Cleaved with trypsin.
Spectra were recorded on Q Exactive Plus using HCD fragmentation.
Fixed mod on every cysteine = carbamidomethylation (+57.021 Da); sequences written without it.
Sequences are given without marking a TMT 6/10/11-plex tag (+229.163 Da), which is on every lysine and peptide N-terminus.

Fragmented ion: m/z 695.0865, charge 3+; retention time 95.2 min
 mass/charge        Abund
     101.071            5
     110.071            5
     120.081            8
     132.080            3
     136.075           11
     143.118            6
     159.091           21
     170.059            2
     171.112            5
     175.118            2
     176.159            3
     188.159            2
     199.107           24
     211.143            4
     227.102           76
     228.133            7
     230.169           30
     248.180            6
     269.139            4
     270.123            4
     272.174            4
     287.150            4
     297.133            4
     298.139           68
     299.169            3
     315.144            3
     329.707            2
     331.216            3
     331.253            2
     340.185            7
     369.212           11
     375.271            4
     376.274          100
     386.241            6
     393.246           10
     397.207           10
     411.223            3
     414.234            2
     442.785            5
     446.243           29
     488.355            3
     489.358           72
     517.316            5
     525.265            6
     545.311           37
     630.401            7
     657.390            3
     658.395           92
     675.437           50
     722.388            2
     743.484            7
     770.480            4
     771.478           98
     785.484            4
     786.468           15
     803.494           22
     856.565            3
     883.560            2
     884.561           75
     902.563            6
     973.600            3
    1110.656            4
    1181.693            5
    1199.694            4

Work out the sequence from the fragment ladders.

The precursor ion at m/z 695.0865 carries charge 3+, so its neutral mass is 2082.238 Da.

In the y series, reading runs from the C-terminus and begins at water plus a proton (19.018):
y1 376.274: +357.256 = K(+229.16)
y2 489.358: +113.084 = L/I
y3 675.437: +186.079 = W
y4 803.494: +128.057 = Q
y5 902.563: +99.069 = V
y6 973.600: +71.037 = A
y8 1199.694: +226.094 = possibly E + P
The whole peptide (MH+) lies 883.55 above the last y ion, matching a stretch that the mass alone does not identify

b ladder (N-terminus first), start = proton (1.007):
b1 331.216: +330.209 = T with the terminal +229.16
b2 446.243: +115.027 = D
b3 545.311: +99.068 = V
b4 658.395: +113.084 = L/I
b5 771.478: +113.083 = L/I
b6 884.561: +113.083 = L/I
b8 1110.656: +226.095 = possibly E + P
b9 1181.693: +71.037 = A

The steps fix TDVLLL[226.095 Da]AVQWLK, where a mass stands for residues that they leave open. Read L as L or I.

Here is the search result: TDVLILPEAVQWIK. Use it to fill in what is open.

226.095 Da is PE, whose residues add up to 226.095.
Whole peptide: calculated 2082.249 Da, measured 2082.238.

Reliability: confident, 99%
Annotation: Imm-Q at 101.071; internal-AV-CO at 143.118; Imm-W at 159.091; internal-AV at 171.112; internal-PE-CO at 199.107; internal-LP at 211.143; internal-PE at 227.102; internal-VQ at 228.133; cleaved tag at 230.169; internal-QW-CO at 287.150; internal-PEA at 298.139; internal-AVQ at 299.169; internal-QW at 315.144; y3-NH3++ at 329.707; b1+ at 331.216; internal-LPE at 340.185; y1+ at 376.274; internal-PEAV at 397.207; internal-LPEA at 411.223; b2+ at 446.243; y2+ at 489.358; a3+ at 517.316; internal-PEAVQ at 525.265; b3+ at 545.311; a4+ at 630.401; b4+ at 658.395; y3+ at 675.437; a5+ at 743.484; b5+ at 771.478; y4-H2O+ at 785.484; y4-NH3+ at 786.468; y4+ at 803.494; a6+ at 856.565; b6+ at 884.561; y5+ at 902.563; y6+ at 973.600; b8+ at 1110.656; b9+ at 1181.693; y8+ at 1199.694